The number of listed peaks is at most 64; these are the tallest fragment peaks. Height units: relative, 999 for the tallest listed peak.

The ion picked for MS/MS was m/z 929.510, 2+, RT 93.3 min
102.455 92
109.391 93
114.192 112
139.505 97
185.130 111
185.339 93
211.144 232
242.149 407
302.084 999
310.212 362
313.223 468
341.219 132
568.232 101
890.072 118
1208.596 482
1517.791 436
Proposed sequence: LAGVPIVPAVYQGPTTM(+15.99)K - about even
Precursor neutral mass: 1857.005 Da
Assigned peaks:
- y11, 1208.596
- y14 +PIV, 1517.791
- b2 +LA, 185.130
- b3 +G, 242.149
- b4 +V, 341.219
- a4, 313.223
- internal VPI, 310.212

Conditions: Sample details: organism: Liquorilactobacillus hordei; strain: TMW 1.1822; material: whole culture cells; treatment: none (single culture); time: 10 hour; medium: water kefir medium. Proteins were proteolysed with trypsin. Mass spectrometer: Q Exactive HF. Fragmentation method: HCD.